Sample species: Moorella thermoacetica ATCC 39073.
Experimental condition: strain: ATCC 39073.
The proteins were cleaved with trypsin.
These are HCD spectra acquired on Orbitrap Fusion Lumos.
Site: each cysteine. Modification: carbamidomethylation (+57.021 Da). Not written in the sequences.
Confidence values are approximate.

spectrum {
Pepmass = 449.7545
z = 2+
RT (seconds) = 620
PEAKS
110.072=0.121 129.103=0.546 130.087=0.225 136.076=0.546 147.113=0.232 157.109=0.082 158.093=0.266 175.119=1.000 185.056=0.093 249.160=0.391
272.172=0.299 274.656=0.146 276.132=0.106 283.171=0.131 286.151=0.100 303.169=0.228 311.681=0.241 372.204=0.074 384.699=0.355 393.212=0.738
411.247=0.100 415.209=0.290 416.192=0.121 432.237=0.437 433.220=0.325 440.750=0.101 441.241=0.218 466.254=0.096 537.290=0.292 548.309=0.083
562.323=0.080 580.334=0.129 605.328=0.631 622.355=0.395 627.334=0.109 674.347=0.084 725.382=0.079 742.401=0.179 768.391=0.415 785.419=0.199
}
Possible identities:
- IYGHRPR, confident
Elemental formula: C40H63N15O9
Theoretical neutral mass: 897.4933 Da
Bonds covered: 5 of 6
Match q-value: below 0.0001
Residues whose order the peaks leave open: H4-R5
Assignments: y1 175.119 | y6(2+) 393.212 | y5-NH3 605.328 | Imm-Y 136.076 | y6-NH3 768.391 | y5 622.355 | a2 249.160 | y6-NH3(2+) 384.699 | y2 272.172 | y1-NH3 158.093 | y5(2+) 311.681 | y5-NH3(2+) 303.169 | precursor-NH3(2+) 441.241 | y6 785.419 | y4-NH3(2+) 274.656 | y4(2+) 283.171 | Imm-H 110.072 | b5 627.334 | precursor-H2O(2+) 440.750 | y3-NH3 411.247 | y4-NH3 548.309 | y1-H2O 157.109